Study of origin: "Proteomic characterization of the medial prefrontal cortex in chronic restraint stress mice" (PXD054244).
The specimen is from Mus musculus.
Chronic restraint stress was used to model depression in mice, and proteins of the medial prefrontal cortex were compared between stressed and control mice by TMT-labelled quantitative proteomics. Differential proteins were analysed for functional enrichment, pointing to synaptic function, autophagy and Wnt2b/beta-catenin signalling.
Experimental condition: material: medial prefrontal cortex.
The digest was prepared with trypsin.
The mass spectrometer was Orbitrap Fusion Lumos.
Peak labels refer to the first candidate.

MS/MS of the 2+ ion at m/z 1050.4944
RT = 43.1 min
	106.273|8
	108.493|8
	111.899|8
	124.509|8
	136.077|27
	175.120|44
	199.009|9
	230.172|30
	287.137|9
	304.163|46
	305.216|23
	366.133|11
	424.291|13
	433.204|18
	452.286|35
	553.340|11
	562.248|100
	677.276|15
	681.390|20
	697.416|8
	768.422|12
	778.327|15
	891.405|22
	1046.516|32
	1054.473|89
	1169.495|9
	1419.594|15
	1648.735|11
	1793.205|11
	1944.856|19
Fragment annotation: y1 at 175.120, y2 at 304.163, y3 at 433.204, y4 at 562.248, y5 at 677.276, y6 at 778.327, y7 at 891.405, y8 at 1054.473, y9 at 1169.495, y11 at 1419.594, b1 at 452.286, b2 at 553.340, b3 at 681.390, b4 at 768.422, b6 at 1046.516, y2-NH3 at 287.137, a1 at 424.291, SYD internal at 366.133, imm Y at 136.077, cleaved tag at 305.216
Candidate sequences:
  [TMTpro]-FTQSYDYLTDEEER, 0.99
Modifications: a TMTpro tag on the N-terminus
Monoisotopic mass: 2098.9656 Da
Precursor mass error: +4.1 ppm
Explained intensity: 82%
Bonds covered: 13 of 13
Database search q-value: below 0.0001
Source protein: RUN domain-containing protein 3A (Rundc3a, O08576)
Neutral mass: 2098.974 Da
Residues the ladder does not order: none